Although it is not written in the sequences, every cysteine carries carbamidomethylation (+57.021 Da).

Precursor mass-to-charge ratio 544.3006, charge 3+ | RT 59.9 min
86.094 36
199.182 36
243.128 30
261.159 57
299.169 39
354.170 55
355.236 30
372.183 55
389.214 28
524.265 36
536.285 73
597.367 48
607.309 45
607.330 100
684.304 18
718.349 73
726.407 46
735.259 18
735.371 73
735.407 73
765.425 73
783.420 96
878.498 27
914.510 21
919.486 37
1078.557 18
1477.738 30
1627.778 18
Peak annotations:
261.159 → y2 +NK
389.214 → y3 +Q
536.285 → y4 +F
607.330 → y5 +A
735.371 → y6 +Q
355.236 → b3 +QLI
597.367 → b5 +EL
726.407 → b6 +E
783.420 → b7 +G
372.183 → y3-NH3
718.349 → y6-NH3
765.425 → b7-H2O
878.498 → b8-H2O
1078.557 → b10-NH3
86.094 → immonium L/I
Peptide candidates:
#1 QLIELEGLQAFQNK 75%
#2 QLLELEGLQAFQNK 25%
Neutral mass: 1629.880 Da

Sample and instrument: Conditions of this sample: organism: Helicobacter pylori. The proteins were cleaved with trypsin.